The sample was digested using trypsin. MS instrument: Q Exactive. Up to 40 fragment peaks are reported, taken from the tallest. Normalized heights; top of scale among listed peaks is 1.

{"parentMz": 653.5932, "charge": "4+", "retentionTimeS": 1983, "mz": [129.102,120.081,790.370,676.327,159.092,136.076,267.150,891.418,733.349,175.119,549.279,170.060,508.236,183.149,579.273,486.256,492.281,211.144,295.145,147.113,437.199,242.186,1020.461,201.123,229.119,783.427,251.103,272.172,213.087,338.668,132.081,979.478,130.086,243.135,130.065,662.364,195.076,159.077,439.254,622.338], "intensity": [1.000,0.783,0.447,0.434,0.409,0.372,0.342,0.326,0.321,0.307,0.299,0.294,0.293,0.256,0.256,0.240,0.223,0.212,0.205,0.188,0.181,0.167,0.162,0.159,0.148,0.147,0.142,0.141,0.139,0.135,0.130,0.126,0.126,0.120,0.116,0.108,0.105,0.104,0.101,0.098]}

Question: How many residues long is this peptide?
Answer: Length: 24 residues.

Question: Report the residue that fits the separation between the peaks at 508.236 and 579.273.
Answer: Measured gap 71.037 versus residue mass 71.037: a match to alanine (A).

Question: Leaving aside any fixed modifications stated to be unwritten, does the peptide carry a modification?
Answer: No.

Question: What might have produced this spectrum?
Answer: IKEDPSLKPILDEIETGGPAAMMR, 99%

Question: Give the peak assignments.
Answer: y8 at 790.370, y6 at 676.327, y9 at 891.418, y7 at 733.349, y1 at 175.119, y4 at 508.236, y5 at 579.273, b4 at 486.256, y3 at 437.199, b2 at 242.186, y10 at 1020.461, b7 at 783.427, y6(2+) at 338.668, internal PILD at 439.254

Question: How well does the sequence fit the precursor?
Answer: We calculate m/z 653.5922, so the error is +1.5 ppm.